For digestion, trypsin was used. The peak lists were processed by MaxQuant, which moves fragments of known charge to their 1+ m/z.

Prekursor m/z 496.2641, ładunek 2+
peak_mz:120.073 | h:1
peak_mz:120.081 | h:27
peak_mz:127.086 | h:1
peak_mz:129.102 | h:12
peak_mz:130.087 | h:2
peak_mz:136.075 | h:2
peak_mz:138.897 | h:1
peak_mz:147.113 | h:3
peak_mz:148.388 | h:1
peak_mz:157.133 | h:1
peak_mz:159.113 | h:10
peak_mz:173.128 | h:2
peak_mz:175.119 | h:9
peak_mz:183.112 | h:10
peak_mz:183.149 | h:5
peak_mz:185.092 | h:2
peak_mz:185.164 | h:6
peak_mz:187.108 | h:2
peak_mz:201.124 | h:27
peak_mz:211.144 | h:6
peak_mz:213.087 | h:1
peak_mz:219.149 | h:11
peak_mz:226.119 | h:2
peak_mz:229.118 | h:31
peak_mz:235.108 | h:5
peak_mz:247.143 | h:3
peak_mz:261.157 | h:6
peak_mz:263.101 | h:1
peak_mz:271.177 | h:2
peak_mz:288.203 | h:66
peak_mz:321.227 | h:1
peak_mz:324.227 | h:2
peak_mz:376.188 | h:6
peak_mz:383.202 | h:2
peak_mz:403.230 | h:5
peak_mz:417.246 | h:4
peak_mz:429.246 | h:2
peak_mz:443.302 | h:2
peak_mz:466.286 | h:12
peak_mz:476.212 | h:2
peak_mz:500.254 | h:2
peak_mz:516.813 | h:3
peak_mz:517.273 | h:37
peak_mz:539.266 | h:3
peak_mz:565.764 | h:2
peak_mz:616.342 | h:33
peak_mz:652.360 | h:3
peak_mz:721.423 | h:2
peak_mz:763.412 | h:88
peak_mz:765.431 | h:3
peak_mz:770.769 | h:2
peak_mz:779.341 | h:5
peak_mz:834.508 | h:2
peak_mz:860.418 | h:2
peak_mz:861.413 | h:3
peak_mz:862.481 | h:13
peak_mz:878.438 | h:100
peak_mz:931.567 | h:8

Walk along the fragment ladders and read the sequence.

The precursor at m/z 496.2641 with charge 2+ has a neutral mass of 990.514 Da.

Starting from water plus a proton (19.018), the y series reads from the C-terminus:
y1 175.119: +156.101 = R
y2 288.203: +113.084 = L/I
y3 403.230: +115.027 = D
y4 517.273: +114.043 = N
y5 616.342: +99.069 = V
y6 763.412: +147.070 = F
y7 878.438: +115.026 = D
Interval from the last y ion to the full peptide (MH+): 113.08 = L/I

b series, read from the N-terminus, starting from a proton (1.007):
b2 229.118: +228.111 = a gap, perhaps D + L/I, or E + V, or M + P
b3 376.188: +147.070 = F

The matched sequence, IDFVNDIR, has a theoretical mass of 990.513 Da. These steps cannot tell L from I.

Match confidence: 99%
Fragment annotation: 175.12: y1 | 288.20: y2 | 403.23: y3 | 517.27: y4 | 616.34: y5 | 763.41: y6 | 878.44: y7 | 229.12: b2 | 376.19: b3 | 271.18: y2-NH3 | 860.42: y7-H2O | 861.41: y7-NH3 | 201.12: a2 | 219.15: int. FV-CO | 235.11: int. DF-CO | 247.14: int. FV | 263.10: int. DF | 476.21: int. DFVN | 120.08: imm(F)